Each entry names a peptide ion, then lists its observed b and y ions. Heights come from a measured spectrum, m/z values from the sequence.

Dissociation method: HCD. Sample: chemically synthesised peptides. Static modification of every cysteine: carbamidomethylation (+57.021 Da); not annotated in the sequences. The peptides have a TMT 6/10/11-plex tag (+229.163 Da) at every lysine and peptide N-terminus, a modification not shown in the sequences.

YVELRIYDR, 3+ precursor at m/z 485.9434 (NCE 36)
175.119	64	y1+
290.146	4	y2+
361.701	2	y5++
393.234	22	b1+
418.243	100	y6++
445.768	15	b5++
453.209	19	y3+
482.764	2	y7++
492.302	27	b2+
502.311	4	b6++
532.298	5	y8++
566.293	29	y4+
583.842	3	b7++
621.345	61	b3+
641.356	36	b8++
734.429	6	b4+

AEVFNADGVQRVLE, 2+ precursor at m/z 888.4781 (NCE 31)
261.145	3	y2+
301.207	20	b1+
430.250	39	b2+
516.314	4	y4+
529.318	28	b3+
644.373	3	y5+
676.387	21	b4+
708.875	21	b11++
758.409	19	b12++
790.430	12	b5+
800.462	100	y7+
814.952	18	b13++
861.467	8	b6+
915.489	5	y8+
976.494	59	b7+
986.527	4	y9+
1033.515	8	b8+
1100.569	9	y10+
1132.584	11	b9+
1247.638	10	y11+
1260.642	4	b10+
1346.706	6	y12+
1475.749	8	y13+

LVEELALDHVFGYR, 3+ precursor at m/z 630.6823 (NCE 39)
175.119	19	y1+
338.182	4	y2+
343.254	19	b1+
389.703	23	y6++
395.204	17	y3+
442.323	23	b2+
447.217	9	y7++
503.759	4	y8++
539.277	5	y9++
542.272	78	y4+
571.365	38	b3+
595.819	2	y10++
625.353	19	b9++
641.341	53	y5+
674.887	2	b10++
700.408	100	b4+
778.399	44	y6+
813.492	47	b5+
884.529	41	b6+
893.426	28	y7+
997.613	6	b7+
1006.510	14	y8+
1077.548	10	y9+
1112.640	29	b8+
1190.632	2	y10+
1319.674	1	y11+

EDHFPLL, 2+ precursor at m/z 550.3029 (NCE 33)
132.102	1	y1+
245.186	15	y2+
342.239	70	y3+
359.213	4	b1+
379.687	80	b4++
428.214	40	b5++
474.240	28	b2+
484.756	29	b6++
489.307	8	y4+
611.299	97	b3+
758.367	100	b4+

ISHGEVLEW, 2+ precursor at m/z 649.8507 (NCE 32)
205.097	8	y1+
312.687	8	b4++
334.140	2	y2+
343.254	2	b1+
377.208	100	b5++
426.742	98	b6++
430.286	3	b2+
483.285	18	b7++
547.806	20	b8++
567.345	9	b3+
624.367	4	b4+
753.409	28	b5+
852.478	26	b6+
965.562	14	b7+
1094.604	7	b8+

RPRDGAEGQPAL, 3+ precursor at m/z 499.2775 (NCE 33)
132.102	5	y1+
203.139	1	y2+
300.192	12	y3+
377.730	3	b4++
506.280	3	b7++
534.791	7	b8++
598.820	100	b9++
647.347	1	b10++
682.865	11	b11++

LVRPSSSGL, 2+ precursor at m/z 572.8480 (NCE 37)
132.102	58	y1+
189.123	100	y2+
276.155	32	y3+
343.254	82	b1+
348.242	5	b4++
363.187	10	y4+
391.758	19	b5++
435.274	23	b6++
442.323	65	b2+
450.219	3	y5+
478.790	29	b7++
507.301	74	b8++
547.272	79	y6+
598.424	27	b3+
703.373	16	y7+
802.442	55	y8+
869.541	3	b6+
956.573	5	b7+
1013.594	5	b8+

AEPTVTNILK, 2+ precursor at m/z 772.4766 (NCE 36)
301.207	34	b1+
376.276	50	y1+
430.250	100	b2+
489.360	32	y2+
527.303	4	b3+
557.855	2	y8++
602.444	12	y3+
628.350	16	b4+
716.487	17	y4+
727.419	20	b5+
817.534	30	y5+
828.466	9	b6+
916.603	9	y6+
942.509	24	b7+
1017.651	5	y7+
1055.593	22	b8+
1114.703	71	y8+
1168.677	14	b9+
1243.746	13	y9+

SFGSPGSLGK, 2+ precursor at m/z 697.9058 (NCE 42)
317.202	88	b1+
376.276	53	y1+
394.247	3	y6++
433.297	86	y2+
464.271	44	b2+
521.292	67	b3+
546.381	30	y3+
608.324	75	b4+
633.413	21	y4+
690.435	18	y5+
762.398	14	b6+
787.488	100	y6+
849.430	23	b7+
874.520	13	y7+
931.541	17	y8+
962.514	10	b8+
1019.536	6	b9+
1078.609	9	y9+

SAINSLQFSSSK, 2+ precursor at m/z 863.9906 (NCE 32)
317.202	52	b1+
376.276	47	y1+
388.239	100	b2+
463.308	40	y2+
501.323	88	b3+
550.340	46	y3+
615.366	58	b4+
637.372	73	y4+
702.398	59	b5+
784.440	78	y5+
815.482	52	b6+
912.499	59	y6+
943.541	59	b7+
1025.583	24	y7+
1090.609	23	b8+
1112.615	29	y8+
1177.641	14	b9+
1226.658	48	y9+
1264.673	6	b10+
1339.742	18	y10+
1351.706	6	b11+
1410.779	13	y11+

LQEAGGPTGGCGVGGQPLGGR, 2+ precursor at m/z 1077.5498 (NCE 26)
175.119	14	y1+
232.140	12	y2+
289.162	34	y3+
343.254	65	b1+
471.313	45	b2+
499.299	100	y5+
600.355	93	b3+
627.357	8	y6+
671.393	76	b4+
684.379	13	y7+
728.414	40	b5+
741.400	46	y8+
785.435	55	b6+
840.469	8	y9+
897.490	19	y10+
906.426	16	y20++
983.536	25	b8+
1040.557	11	b9+
1057.521	13	y11+
1097.579	10	b10+
1114.542	14	y12+
1257.609	15	b11+
1369.664	25	y15+
1413.699	26	b13+
1426.686	22	y16+
1483.707	34	y17+
1554.744	30	y18+
1655.801	22	b16+
1683.787	11	y19+

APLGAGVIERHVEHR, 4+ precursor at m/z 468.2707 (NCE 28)
175.119	10	y1+
270.648	2	y4++
278.488	3	y6+++
301.207	62	b1+
312.178	13	y2+
359.197	8	y8+++
392.220	8	y9+++
398.260	10	b2+
411.227	30	y10+++
417.228	8	y6++
434.906	22	y11+++
441.220	4	y3+
444.265	2	b11+++
453.913	21	y12+++
481.749	20	y7++
511.344	18	b3+
538.291	82	y8++
540.289	2	y4+
565.988	2	b14+++
568.366	63	b4+
587.826	21	y9++
597.364	3	b10++
616.336	100	y10++
639.403	11	b5+
651.855	22	y11++
665.893	4	b11++
677.348	2	y5+
680.366	63	y12++
696.424	23	b6+
736.908	2	y13++
795.493	3	b7+